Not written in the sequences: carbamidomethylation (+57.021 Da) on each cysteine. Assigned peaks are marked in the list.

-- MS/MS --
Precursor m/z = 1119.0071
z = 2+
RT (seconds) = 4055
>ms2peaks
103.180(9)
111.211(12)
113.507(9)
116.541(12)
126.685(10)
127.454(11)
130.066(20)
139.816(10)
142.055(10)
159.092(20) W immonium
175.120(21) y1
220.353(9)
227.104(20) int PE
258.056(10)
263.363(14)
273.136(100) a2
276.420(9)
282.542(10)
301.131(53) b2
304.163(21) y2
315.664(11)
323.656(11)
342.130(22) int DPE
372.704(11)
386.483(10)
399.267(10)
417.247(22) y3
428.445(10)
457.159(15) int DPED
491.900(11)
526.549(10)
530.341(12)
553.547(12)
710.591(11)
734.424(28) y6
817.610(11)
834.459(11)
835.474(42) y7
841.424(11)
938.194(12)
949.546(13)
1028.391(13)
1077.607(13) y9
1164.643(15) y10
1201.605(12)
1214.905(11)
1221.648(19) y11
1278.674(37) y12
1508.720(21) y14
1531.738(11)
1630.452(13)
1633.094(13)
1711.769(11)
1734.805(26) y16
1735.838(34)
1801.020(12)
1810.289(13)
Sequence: NWSDPEDDGGSEITGFIIER
Confidence: 99%
Chemical formula: C96H141N25O37 | Error: +3.4 ppm | Matched intensity: 51% | Backbone bonds with an ion: 12 of 19 | Protein match: Titin (TTN, Q8WZ42) | Residues: 16143-16162 | Protein's organism: Homo sapiens | Neutral mass: 2236.000 Da

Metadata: Taxon: Homo sapiens. Conditions of this sample: clinical group: histologically normal; time: adult; material: heart; extract: basic reversed-phase peptide fractionation; method: basic reversed-phase fractionation, LTQ Orbitrap Velos; fraction: 19. How were the ions fragmented? By HCD.